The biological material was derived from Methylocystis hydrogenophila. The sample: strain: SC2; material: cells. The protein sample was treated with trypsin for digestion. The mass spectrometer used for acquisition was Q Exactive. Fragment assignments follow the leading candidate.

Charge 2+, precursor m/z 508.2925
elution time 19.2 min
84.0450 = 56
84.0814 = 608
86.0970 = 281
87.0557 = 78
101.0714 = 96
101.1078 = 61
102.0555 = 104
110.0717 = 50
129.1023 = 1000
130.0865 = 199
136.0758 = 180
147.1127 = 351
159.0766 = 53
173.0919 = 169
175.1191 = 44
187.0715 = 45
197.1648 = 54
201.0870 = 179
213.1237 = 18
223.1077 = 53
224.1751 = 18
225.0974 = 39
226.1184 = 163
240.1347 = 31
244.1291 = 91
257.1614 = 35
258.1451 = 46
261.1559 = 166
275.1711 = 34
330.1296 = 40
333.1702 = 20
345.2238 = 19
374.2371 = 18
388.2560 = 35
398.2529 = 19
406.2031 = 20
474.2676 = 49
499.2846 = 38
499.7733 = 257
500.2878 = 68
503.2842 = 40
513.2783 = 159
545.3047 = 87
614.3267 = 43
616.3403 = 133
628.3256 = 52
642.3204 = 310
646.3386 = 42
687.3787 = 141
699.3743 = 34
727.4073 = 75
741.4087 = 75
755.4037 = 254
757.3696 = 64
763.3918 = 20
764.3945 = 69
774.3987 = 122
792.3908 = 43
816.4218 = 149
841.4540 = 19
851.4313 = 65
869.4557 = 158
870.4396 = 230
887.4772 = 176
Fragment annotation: 147.1127 y1 +K | 275.1711 y2 +Q | 388.2560 y3 +L | 646.3386 y5 +EE | 774.3987 y6 +Q | 887.4772 y7 +L | 499.2846 b4 | 628.3256 b5 +E | 741.4087 b6 +L | 869.4557 b7 +Q | 129.1023 y1-H2O | 130.0865 y1-NH3 | 257.1614 y2-H2O | 258.1451 y2-NH3 | 757.3696 y6-NH3 | 870.4396 y7-NH3 | 224.1751 b2-H2O | 101.1078 a1 | 499.7733 precursor-NH3++ | 84.0450 E-H2O immonium | 84.0814 K-NH3 immonium | 86.0970 L/I immonium | 101.0714 Q immonium | 102.0555 E immonium
Top candidate: KLQEELQK, probability 0.99
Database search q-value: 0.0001 | Precursor neutral mass: 1014.570 Da